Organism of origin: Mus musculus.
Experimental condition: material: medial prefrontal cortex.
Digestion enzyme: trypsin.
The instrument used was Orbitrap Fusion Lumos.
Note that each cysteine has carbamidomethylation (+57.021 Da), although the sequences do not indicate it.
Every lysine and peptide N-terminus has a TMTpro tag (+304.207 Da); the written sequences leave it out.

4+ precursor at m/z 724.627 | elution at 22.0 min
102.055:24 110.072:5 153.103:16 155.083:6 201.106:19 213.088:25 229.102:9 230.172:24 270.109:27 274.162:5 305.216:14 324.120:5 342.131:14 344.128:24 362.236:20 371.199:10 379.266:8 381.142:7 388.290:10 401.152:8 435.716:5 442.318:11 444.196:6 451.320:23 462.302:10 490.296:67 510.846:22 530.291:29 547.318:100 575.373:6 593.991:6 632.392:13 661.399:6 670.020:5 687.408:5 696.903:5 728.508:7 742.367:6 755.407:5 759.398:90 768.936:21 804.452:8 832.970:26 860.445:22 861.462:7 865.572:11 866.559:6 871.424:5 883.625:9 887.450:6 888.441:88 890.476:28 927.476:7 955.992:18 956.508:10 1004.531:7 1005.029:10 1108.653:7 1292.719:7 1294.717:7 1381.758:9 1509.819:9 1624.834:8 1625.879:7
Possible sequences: {"GQGPDEPMDGASGENEHKK": "very high, 99%"}
Modifications: only the fixed ones
Calculated mass: 2894.4650 Da
Intensity explained: 80%
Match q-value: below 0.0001
From protein: Inositol 1,4,5-trisphosphate-gated calcium channel ITPR1 (Itpr1, P11881)
Residues: 1136-1154
Order not shown by the fragments: P4-D5, S12-G13
Fragment annotation: 102.055 (imm E); 110.072 (imm H); 155.083 (int(GP)); 201.106 (int(PM-CO)); 213.088 (int(PD)); 229.102 (int(PM)); 270.109 (int(GPD)); 305.216 (intact tag); 324.120 (int(PDE-H2O)); 342.131 (int(PDE)); 344.128 (int(PMD)); 362.236 (b1); 401.152 (int(PMDG)); 442.318 (y2++); 451.320 (y1); 462.302 (a2); 490.296 (b2); 510.846 (y3++); 530.291 (b3-NH3); 547.318 (b3); 575.373 (y4++); 593.991 (y11+++); 632.392 (y5++); 670.020 (y13+++); 696.903 (y6++); 742.367 (b5-NH3); 759.398 (b5); 768.936 (y8++); 804.452 (y9++); 832.970 (y10++); 860.445 (a6); 871.424 (b6-NH3); 883.625 (y2); 888.441 (b6); 890.476 (y11++); 955.992 (y12++); 1004.531 (y13++); 1005.029 (y13++ 13C)